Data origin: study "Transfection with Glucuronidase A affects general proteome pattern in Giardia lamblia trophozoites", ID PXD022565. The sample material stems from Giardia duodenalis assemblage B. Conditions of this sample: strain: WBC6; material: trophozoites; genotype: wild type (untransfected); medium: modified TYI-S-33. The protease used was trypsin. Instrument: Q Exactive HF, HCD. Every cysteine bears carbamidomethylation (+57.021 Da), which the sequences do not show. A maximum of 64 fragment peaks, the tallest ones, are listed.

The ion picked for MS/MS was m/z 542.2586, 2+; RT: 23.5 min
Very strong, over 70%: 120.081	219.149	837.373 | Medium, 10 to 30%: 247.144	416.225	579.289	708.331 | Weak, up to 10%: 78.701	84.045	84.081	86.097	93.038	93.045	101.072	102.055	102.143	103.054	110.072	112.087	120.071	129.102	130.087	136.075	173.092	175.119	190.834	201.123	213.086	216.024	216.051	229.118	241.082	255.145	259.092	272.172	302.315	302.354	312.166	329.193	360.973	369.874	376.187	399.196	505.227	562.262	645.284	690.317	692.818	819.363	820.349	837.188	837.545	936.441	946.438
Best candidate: FVEEYSGPR
Confidence: 99%
Also possible: none
Mods: none | Monoisotopic mass: 1082.5033 Da | Source protein: Protein disulfide isomerase (QR46_3590, A0A132NQZ2) | Residues: 86-94 | Measured neutral mass: 1082.503 Da
Assignments: 175.12 [y1]; 272.17 [y2]; 329.19 [y3]; 416.23 [y4]; 579.29 [y5]; 708.33 [y6]; 837.37 [y7]; 936.44 [y8]; 247.14 [b2]; 376.19 [b3]; 505.23 [b4]; 255.15 [y2-NH3]; 312.17 [y3-NH3]; 399.20 [y4-NH3]; 562.26 [y5-NH3]; 690.32 [y6-H2O]; 819.36 [y7-H2O]; 820.35 [y7-NH3]; 219.15 [a2]; 201.12 [VE-CO internal]; 229.12 [VE internal]; 241.08 [EE-H2O internal]; 259.09 [EE internal]; 84.05 [imm E-H2O]; 102.06 [imm E]; 112.09 [imm R-NH3]; 120.08 [imm F]; 136.08 [imm Y]